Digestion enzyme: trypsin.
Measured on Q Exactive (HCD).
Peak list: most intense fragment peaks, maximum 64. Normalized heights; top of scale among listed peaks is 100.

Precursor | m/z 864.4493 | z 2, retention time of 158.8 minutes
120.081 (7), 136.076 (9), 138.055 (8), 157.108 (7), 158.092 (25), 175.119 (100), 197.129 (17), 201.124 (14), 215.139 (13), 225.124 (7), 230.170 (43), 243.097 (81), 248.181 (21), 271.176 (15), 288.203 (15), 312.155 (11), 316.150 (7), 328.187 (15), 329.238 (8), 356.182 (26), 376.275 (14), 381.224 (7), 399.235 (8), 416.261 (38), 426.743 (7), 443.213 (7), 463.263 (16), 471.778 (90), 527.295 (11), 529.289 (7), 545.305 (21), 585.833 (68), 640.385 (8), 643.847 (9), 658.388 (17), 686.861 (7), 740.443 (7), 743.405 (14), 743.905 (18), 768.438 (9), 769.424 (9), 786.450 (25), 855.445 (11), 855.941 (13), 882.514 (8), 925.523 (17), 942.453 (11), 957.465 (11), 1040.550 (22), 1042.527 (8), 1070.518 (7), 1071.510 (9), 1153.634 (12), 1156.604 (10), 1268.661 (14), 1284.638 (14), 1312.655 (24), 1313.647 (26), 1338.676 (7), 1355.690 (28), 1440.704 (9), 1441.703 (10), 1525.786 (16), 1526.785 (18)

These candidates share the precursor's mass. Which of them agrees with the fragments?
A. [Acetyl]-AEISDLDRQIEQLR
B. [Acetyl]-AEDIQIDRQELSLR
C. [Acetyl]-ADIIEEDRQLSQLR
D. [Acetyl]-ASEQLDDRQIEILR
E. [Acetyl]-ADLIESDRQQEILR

Select A ([Acetyl]-AEISDLDRQIEQLR).

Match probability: 99%
Peak labels: 157.11 [y1-H2O], 158.09 [y1-NH3], 175.12 [y1], 201.12 [int IS], 243.10 [b2], 271.18 [y2-NH3], 288.20 [y2], 316.15 [int ISD], 328.19 [a3], 356.18 [b3], 399.24 [y3-NH3], 416.26 [y3], 443.21 [b4], 463.26 [y7-NH3^2+], 471.78 [y7^2+], 527.30 [y4-H2O], 529.29 [y8^2+], 545.31 [y4], 585.83 [y9^2+], 658.39 [y5], 686.86 [y11^2+], 743.41 [y12^2+], 743.91 [y12^2+ M+1], 768.44 [y6-H2O], 769.42 [y6-NH3], 786.45 [y6], 855.45 [precursor-H2O^2+], 855.94 [precursor-NH3^2+], 925.52 [y7-NH3], 942.45 [b8], 1040.55 [y8-NH3], 1070.52 [b9], 1153.63 [y9-NH3], 1268.66 [y10-NH3], 1355.69 [y11-NH3], 1440.70 [b12], 1441.70 [b12 M+1]